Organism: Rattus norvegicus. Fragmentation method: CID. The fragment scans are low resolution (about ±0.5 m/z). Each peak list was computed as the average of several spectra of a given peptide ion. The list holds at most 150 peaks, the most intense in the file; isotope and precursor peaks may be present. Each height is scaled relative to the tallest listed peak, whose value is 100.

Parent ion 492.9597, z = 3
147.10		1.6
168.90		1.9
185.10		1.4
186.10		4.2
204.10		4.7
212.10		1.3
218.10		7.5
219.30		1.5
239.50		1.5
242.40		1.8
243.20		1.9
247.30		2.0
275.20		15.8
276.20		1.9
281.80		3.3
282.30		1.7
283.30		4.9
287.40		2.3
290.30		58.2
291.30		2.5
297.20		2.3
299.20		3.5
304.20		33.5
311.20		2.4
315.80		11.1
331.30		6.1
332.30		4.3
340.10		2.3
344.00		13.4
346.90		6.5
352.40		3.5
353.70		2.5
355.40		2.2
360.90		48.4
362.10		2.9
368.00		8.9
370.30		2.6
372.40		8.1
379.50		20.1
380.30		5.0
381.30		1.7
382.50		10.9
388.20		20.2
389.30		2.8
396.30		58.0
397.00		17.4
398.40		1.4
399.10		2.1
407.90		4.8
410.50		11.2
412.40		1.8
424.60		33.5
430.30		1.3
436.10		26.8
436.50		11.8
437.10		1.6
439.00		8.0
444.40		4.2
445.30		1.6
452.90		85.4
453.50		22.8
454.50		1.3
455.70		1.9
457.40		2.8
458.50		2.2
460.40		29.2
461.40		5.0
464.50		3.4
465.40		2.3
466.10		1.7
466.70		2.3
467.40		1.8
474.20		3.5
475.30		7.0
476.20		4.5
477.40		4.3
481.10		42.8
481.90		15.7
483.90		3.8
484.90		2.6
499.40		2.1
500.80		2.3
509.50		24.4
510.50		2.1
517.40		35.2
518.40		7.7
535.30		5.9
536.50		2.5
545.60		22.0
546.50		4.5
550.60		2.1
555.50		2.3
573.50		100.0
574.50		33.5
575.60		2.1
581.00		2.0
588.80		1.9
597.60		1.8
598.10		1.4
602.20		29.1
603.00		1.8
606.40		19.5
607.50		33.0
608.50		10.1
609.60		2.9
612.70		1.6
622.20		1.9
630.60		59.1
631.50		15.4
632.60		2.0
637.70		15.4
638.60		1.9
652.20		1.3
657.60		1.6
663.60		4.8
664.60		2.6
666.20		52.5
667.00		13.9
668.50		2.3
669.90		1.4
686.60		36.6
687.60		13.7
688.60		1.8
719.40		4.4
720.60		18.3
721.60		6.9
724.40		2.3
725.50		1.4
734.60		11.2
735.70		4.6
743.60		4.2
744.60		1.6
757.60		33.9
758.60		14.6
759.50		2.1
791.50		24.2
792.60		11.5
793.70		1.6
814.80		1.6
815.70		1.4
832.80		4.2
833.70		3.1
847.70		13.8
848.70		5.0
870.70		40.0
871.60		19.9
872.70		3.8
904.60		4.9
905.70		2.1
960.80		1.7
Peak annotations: b11++ = 666.20, b6++ = 360.90, y7 = 870.70, y6 = 757.60, b5++ = 304.20, b5 = 607.50, y11+++ = 460.40, b10++ = 602.20, y7++ = 436.10, b9++ = 545.60, y3 = 388.20, y6++ = 379.50, y7 M+1 = 871.60, b6 = 720.60, y2 = 275.20, y6 M+1 = 758.60, b5 M+1 = 608.50, b6 M+1 = 721.60, y3 M+1 = 389.30
Rank 1: VVHDRLQLQIQK (confidence 80%)